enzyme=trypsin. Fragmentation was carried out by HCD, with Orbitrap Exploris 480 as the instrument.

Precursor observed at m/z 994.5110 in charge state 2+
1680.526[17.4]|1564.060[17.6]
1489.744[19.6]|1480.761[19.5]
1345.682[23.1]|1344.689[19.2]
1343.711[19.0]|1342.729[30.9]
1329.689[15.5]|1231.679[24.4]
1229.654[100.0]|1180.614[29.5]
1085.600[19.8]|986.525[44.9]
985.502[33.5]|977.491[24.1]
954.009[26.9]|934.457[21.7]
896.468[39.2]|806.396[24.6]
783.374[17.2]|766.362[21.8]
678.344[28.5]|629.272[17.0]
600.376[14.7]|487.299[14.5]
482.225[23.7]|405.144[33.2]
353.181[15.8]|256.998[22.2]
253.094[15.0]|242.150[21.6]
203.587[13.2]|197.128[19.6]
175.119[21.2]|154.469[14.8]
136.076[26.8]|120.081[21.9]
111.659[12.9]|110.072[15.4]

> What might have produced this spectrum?
QIQEM(ox)IGSVEEQLAQLR, probability 99%

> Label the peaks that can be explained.
ion	m/z
y1	175.119
y4	487.299
y5	600.376
y8	986.525
y9	1085.600
y11	1229.654
y12	1342.729
y13	1489.744
b2	242.150
b3-NH3	353.181
b4-NH3	482.225
b5-NH3	629.272
p-H2O++	985.502
internal QEM(ox)	405.144

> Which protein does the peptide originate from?
Keratin, type I cytoskeletal 14 (KRT14, P02533), residues 372 to 388.

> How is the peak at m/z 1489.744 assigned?
The ion y13 accounts for m/z 1489.744: the last 13 residues (MIGSVEEQLAQLR), charge 1+.